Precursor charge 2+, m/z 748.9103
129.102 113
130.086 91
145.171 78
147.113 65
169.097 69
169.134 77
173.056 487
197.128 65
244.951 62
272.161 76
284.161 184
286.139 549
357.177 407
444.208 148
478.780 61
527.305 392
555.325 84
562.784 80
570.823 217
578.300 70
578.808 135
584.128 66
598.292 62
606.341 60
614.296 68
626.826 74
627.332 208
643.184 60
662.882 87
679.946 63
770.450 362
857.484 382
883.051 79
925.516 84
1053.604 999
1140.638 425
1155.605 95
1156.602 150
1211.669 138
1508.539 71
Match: (carb)-ELASPVSPELRQK (90%)
Modifications: carbamylation on the N-terminus | Mass error: +4.4 ppm | Matched intensity: 76% | Observed mass: 1495.806 Da
Peaks accounted for:
1053.604 → y9
286.139 → b2
173.056 → b1
1140.638 → y10
357.177 → b3
527.305 → y9^2
857.484 → y7
770.450 → y6
570.823 → y10^2
284.161 → int. SPV
444.208 → b4
1211.669 → y11
129.102 → y1-H2O
130.086 → y1-NH3
662.882 → y12^2
169.134 → int. PV-CO
272.161 → int. LAS
147.113 → y1
197.128 → int. PV
478.780 → y8^2
606.341 → y11^2

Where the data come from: Enzyme: trypsin. Which instrument and fragmentation? Orbitrap Exploris 480 and HCD.